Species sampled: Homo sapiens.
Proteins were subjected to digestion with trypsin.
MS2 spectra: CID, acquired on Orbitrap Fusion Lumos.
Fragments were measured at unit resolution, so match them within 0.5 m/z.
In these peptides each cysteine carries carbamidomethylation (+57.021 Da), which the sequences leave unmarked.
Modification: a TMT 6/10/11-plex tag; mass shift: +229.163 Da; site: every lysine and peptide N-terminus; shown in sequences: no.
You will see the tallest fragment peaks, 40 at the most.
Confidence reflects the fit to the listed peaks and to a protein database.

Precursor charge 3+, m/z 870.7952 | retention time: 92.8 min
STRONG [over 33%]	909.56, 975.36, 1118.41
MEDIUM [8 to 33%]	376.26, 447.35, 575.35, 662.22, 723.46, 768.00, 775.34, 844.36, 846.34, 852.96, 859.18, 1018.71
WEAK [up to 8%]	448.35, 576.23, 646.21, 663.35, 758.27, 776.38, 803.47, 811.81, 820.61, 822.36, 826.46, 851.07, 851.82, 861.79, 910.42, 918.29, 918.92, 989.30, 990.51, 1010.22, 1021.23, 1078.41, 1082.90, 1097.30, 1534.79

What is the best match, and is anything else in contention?
LENS[Phospho]PVENVTAASTLLSQAK
Match confidence: fairly confident

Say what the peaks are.
376.26  y_1
447.35  y_2
448.35  y_2 iso1
575.35  y_3
576.23  y_3 iso1
662.22  y_4
663.35  y_4 iso1
723.46  b_11-H2O++
768.00  b_12++
775.34  y_5
776.38  y_5 iso1
852.96  b_14-H2O++
861.79  b_14++
909.56  b_15-H2O++
918.29  b_15++
975.36  b_16++
1018.71  b_17++
1021.23  y_18-H3PO4++
1078.41  b_7
1118.41  b_19++
1534.79  b_12

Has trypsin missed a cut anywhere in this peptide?
No site was missed.

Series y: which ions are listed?
y1, y2, y3, y4 and y5.